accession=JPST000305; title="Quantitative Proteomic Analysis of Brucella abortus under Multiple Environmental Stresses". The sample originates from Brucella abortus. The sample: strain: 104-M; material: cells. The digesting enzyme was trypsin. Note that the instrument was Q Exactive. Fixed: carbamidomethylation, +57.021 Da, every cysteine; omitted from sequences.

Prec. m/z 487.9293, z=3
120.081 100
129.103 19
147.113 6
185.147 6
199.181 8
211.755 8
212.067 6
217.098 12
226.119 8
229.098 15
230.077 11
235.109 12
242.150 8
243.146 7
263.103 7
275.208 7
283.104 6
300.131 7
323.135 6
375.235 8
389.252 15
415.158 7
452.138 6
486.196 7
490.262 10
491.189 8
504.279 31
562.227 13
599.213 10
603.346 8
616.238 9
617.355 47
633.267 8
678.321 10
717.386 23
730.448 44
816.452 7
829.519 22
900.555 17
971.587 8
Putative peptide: FDNNAAVLIDNKK
Match confidence: firm, 99%
Other candidates: -
Modified residues: none
Chemical formula: C64H104N18O21
Error: +2.5 ppm
Bond coverage: 9 of 12
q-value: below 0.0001
Species: Brucella abortus
Observed mass: 1460.766 Da
Order not fixed by the main ion series: F1-D2
Peak assignments:
120.081 100 immonium F
129.103 19 y1-H2O
147.113 6 y1
185.147 6 ?
199.181 8 ?
211.755 8 ?
212.067 6 ?
217.098 12 ?
226.119 8 ?
229.098 15 ?
230.077 11 internal-DN
235.109 12 a2
242.150 8 internal-AAV
243.146 7 internal-NK
263.103 7 b2
275.208 7 y2
283.104 6 ?
300.131 7 internal-NNA
323.135 6 ?
375.235 8 ?
389.252 15 y3
415.158 7 internal-DNNA
452.138 6 ?
486.196 7 ?
490.262 10 ?
491.189 8 b4
504.279 31 y4
562.227 13 b5
599.213 10 ?
603.346 8 ?
616.238 9 b6-NH3
617.355 47 ?
633.267 8 b6
678.321 10 ?
717.386 23 ?
730.448 44 y6
816.452 7 ?
829.519 22 y7
900.555 17 y8
971.587 8 y9